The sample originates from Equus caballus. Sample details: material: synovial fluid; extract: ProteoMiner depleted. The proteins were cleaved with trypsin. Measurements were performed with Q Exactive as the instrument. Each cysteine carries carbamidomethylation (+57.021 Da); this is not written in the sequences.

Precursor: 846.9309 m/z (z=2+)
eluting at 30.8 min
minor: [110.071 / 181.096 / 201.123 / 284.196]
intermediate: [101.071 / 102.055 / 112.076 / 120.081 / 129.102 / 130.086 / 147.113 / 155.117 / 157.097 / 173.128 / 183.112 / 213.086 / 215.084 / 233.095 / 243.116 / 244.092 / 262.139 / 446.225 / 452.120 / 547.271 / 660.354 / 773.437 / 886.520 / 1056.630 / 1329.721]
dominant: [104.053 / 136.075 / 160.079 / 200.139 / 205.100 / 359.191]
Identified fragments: 104.053 -> imm. M; 129.102 -> y1-H2O; 130.086 -> y1-NH3; 147.113 -> y1; 205.100 -> a2; 213.086 -> int. PD; 215.084 -> b2-H2O; 233.095 -> b2; 262.139 -> y2; 284.196 -> int. GLL; 359.191 -> y3; 446.225 -> y4; 547.271 -> y5; 660.354 -> y6; 773.437 -> y7; 886.520 -> y8; 1056.630 -> y10; 1329.721 -> y13
First choice: MTMDSAGLLLLTSPDK 99%
Mods: none
Error: -0.1 ppm
Matched intensity: 54%
Cleavages seen: 11 of 15
From protein: Inter-alpha-trypsin inhibitor heavy chain 4 (ITIH4, A0A3Q2H3F6)
Residues: 881-896
Order taken from the database: M1-T2, D4-A6, G7-L8